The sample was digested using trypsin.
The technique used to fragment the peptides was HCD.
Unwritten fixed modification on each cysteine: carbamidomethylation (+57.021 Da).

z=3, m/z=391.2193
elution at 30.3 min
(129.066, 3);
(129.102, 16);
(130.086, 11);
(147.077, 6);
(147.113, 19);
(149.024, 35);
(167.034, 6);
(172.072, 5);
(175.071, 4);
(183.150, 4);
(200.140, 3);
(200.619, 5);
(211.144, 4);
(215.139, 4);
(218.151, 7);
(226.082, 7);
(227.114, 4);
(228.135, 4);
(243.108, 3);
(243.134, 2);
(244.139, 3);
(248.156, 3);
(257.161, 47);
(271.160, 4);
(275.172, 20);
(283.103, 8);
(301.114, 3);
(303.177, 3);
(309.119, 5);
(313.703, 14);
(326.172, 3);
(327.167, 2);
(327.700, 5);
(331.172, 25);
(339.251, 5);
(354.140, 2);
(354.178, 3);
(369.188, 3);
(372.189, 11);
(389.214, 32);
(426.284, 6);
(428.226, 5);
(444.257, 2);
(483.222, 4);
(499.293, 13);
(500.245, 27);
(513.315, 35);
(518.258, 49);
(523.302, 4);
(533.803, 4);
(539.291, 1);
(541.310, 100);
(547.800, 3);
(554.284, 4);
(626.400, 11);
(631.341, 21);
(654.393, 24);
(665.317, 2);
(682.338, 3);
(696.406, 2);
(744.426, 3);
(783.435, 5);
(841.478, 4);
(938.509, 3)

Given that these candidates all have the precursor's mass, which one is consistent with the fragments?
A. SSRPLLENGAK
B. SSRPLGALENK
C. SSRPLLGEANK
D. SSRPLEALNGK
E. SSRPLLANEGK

Option A.

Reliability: 99%
Explained peaks: 147.113 y1+, 218.151 y2+, 275.172 y3+, 389.214 y4+, 518.258 y5+, 631.341 y6+, 744.426 y7+, 841.478 y8+, 499.293 y9++, 175.071 b2+, 331.172 b3+, 428.226 b4+, 541.310 b5+, 271.160 b5++, 654.393 b6+, 327.700 b6++, 783.435 b7+, 129.102 y1-H2O+, 130.086 y1-NH3+, 200.140 y2-H2O+, 257.161 y3-H2O+, 372.189 y4-NH3+, 500.245 y5-H2O+, 533.803 y10-H2O++, 523.302 b5-H2O+, 147.077 a2+, 303.177 a3+, 513.315 a5+, 626.400 a6+, 129.066 internal-GA, 172.072 internal-NG, 183.150 internal-PL-CO, 211.144 internal-PL, 215.139 internal-LE-CO, 243.108 internal-NGA, 243.134 internal-LE, 244.139 internal-SR, 283.103 internal-ENG-H2O, 301.114 internal-ENG